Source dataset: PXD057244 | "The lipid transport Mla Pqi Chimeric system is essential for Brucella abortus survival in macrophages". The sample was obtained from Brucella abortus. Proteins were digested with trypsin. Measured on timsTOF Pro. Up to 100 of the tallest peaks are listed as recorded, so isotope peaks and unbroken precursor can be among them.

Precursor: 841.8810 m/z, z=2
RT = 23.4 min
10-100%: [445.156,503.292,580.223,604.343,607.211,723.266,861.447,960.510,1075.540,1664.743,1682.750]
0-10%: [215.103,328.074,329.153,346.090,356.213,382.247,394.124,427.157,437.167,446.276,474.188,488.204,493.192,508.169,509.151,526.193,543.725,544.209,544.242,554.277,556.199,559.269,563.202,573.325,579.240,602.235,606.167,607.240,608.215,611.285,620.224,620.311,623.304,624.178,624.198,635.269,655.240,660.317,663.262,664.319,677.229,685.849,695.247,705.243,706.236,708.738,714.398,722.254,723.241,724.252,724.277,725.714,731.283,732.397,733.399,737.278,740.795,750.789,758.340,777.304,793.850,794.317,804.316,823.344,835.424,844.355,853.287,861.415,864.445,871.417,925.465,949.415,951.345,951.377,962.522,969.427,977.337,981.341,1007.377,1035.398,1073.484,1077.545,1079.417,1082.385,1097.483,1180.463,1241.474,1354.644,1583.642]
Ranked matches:
- VN[+0.9840]DDYDVEQTGGTIR - near certain
Modifications: deamidation on N2 | Molecular formula: C69H107N19O30 | Theoretical neutral mass: 1681.7431 Da | Share of listed intensity explained: 51% | Backbone bonds with an ion: 9 of 14 | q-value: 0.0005 | Source protein: Outer membrane protein assembly factor BamA (bamA, Q57CY5) | Observed mass: 1681.747 Da
Fragment assignments: 215.103 b2 | 346.090 internal N[+0.9840]DD | 394.124 internal DDY | 445.156 b4 | 446.276 y4 | 493.192 internal DYDV | 503.292 y5 | 509.151 internal N[+0.9840]DDY | 604.343 y6 | 611.285 y11-NH3++ | 695.247 a6 | 705.243 b6-H2O | 714.398 y7-H2O | 723.241 b6 | 732.397 y7 | 733.399 y7 isotope | 861.447 y8 | 951.345 b8 | 960.510 y9 | 1075.540 y10 | 1079.417 b9 | 1180.463 b10 | 1682.750 precursor